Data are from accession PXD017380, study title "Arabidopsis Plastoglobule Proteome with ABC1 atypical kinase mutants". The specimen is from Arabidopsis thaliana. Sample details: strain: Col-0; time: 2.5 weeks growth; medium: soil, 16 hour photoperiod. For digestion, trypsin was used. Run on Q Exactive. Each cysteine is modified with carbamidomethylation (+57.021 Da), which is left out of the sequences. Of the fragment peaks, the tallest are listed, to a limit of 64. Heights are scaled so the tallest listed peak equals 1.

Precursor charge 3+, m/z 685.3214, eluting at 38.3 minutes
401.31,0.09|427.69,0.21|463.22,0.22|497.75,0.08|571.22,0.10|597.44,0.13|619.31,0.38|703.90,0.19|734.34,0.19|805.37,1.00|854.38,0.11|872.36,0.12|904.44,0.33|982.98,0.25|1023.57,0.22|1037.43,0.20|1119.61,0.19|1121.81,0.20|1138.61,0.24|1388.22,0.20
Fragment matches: y_8+ at 805.37; y_6+ at 619.31; y_9+ at 904.44; y_4+ at 463.22; b_9+ at 1037.43; y_7+ at 734.34; b_8-H2O+ at 872.36; b_5-H2O+ at 571.22
Top candidate: QMAEEITSM(ox)LVADGVSNDK - 75%; else QM(ox)AEEITSMLVADGVSNDK - 15%
The doubt is over which residue is modified.
Source protein: F9L1.8 protein (FNRL, Q9XI55); Protein positions: 272-290; Measured neutral mass: 2052.942 Da